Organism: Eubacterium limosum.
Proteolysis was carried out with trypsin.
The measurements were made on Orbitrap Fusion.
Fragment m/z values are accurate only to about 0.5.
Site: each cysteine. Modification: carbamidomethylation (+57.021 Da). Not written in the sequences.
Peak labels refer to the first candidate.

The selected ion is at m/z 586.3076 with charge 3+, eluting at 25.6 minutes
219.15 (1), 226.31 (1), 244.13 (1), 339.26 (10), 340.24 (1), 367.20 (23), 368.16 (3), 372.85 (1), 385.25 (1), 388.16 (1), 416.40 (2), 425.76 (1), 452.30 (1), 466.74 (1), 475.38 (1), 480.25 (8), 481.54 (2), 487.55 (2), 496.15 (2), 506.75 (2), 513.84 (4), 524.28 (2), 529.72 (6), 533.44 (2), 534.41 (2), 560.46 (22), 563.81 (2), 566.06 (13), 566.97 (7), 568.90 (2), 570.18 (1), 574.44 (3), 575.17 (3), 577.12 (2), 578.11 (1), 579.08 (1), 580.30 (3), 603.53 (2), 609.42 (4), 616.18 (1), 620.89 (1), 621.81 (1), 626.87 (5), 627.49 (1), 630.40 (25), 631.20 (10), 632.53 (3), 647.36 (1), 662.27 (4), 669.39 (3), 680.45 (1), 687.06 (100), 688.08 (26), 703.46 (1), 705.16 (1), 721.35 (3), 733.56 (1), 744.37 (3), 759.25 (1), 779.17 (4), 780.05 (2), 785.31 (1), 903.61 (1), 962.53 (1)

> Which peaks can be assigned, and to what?
y3+ +QIR (416.40); y6+ +KEA (744.37); y10++ (566.06); y11++ +E (630.40); y12++ +L (687.06); y13+++ +I (496.15); y14++ +A (779.17); b4-H2O+ (367.20); b5-H2O+ (480.25); b6-H2O+ (609.42); b12-H2O++ (626.87); b4-H2O+ iso1 (368.16)

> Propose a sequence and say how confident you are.
* EAAILEAEADKEAQIR: 0.99

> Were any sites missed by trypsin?
Total missed: 1 (after K11).